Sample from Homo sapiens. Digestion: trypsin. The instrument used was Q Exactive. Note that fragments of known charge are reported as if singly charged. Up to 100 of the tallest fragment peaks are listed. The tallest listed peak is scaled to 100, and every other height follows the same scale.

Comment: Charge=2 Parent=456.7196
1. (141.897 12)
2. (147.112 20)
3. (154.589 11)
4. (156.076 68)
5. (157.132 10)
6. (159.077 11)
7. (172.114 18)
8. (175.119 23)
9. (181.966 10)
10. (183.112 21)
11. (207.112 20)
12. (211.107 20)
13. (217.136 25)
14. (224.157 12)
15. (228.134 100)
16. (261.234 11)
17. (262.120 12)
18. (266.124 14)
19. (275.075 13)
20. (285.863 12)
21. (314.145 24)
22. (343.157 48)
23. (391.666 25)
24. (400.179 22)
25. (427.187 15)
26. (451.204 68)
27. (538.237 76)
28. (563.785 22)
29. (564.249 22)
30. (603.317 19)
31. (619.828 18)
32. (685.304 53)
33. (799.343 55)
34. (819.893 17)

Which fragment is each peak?
156.076 y1; 314.145 y3; 451.204 y4; 538.237 y5; 685.304 y6; 343.157 y6 2+; 799.343 y7; 400.179 y7 2+; 228.134 b2; 391.666 y7-NH3 2+; 211.107 b2-NH3; 159.077 int(GT); 262.120 int(NF)

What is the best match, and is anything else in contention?
LNFSHGTH (99%)

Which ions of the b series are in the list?
b2.

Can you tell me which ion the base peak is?
Peak at m/z 228.134, assigned b2: the first 2 residues (LN), charge 1+.